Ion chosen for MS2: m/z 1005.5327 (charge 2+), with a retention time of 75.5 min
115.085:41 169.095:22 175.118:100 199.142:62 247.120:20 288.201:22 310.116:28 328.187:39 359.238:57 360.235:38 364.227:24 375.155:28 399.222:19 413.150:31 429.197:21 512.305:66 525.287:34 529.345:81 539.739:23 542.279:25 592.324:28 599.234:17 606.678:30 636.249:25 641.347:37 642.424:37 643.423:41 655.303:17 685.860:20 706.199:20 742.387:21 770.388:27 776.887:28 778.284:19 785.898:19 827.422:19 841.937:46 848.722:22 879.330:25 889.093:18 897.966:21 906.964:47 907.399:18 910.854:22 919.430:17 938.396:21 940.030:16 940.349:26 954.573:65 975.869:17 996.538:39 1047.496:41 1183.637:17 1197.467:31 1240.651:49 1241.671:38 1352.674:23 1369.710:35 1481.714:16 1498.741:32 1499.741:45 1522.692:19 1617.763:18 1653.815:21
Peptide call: VVELAEQ[Deamidated]GNDPSQIGLALR - very strong
Molecular formula: C86H144N24O31; Calculated mass: 2009.0429 Da; Error: +3.9 ppm; Intensity explained: 49%; Bonds covered: 12 of 18; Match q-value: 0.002; Residues whose order the peaks leave open: L4-A5, N9-D10, P11-Q13, G15-L16
Annotated peaks: 175.118 -> y1, 199.142 -> b2, 288.201 -> y2, 328.187 -> b3, 359.238 -> y3, 512.305 -> b5, 529.345 -> y5, 592.324 -> y11(2+), 641.347 -> b6, 642.424 -> y6, 770.388 -> b7, 776.887 -> y15-NH3(2+), 827.422 -> b8, 841.937 -> y16(2+), 954.573 -> y9, 996.538 -> prec-H2O(2+), 1183.637 -> y11, 1240.651 -> y12, 1352.674 -> y13-NH3, 1369.710 -> y13, 1481.714 -> b14, 1498.741 -> y14, 1499.741 -> y14+i

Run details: The biological material was derived from Haloferax mediterranei ATCC 33500. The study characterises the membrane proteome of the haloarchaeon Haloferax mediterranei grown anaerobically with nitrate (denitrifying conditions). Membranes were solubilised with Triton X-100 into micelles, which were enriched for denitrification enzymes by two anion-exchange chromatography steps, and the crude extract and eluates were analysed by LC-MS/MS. Recorded for this sample: strain: R-4 (ATCC 33500); material: membrane fraction (detergent micelles); genotype: wild type; treatment: anaerobic with 50 mM nitrate (denitrifying); time: 6 days anaerobic incubation; medium: 20% salt water with 0.5% yeast extract; extract: Triton X-100 solubilised membrane proteins; method: reversed-phase peptide LC, positive ESI QTOF, Auto MS/MS. enzyme=trypsin. Fragmentation = CID.